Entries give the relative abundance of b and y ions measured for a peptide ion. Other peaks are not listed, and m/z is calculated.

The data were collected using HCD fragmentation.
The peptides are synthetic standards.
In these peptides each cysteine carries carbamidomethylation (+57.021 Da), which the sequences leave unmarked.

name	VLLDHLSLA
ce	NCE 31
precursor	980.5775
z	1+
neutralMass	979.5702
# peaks
540.314, 28% <y5+>
578.330, 100% <b5+>
691.414, 74% <b6+>
778.446, 36% <b7+>
891.530, 18% <b8+>
$$$$

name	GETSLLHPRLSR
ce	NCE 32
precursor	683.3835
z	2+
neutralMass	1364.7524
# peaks
175.119, 54% <y1+>
187.071, 14% <b2+>
262.151, 9% <y2+>
375.235, 14% <y3+>
383.228, 22% <y6++>
439.770, 9% <y7++>
488.235, 15% <b5+>
496.312, 13% <y8++>
531.336, 10% <y4+>
539.828, 14% <y9++>
590.352, 100% <y10++>
628.389, 40% <y5+>
738.378, 27% <b7+>
765.448, 19% <y6+>
878.532, 9% <y7+>
1191.648, 20% <b11+>
$$$$

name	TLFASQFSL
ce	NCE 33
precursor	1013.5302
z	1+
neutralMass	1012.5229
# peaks
215.139, 100% <b2+>
219.134, 19% <y2+>
362.207, 94% <b3+>
366.202, 17% <y3+>
433.245, 38% <b4+>
494.261, 4% <y4+>
520.277, 12% <b5+>
648.335, 9% <b6+>
795.404, 8% <b7+>
$$$$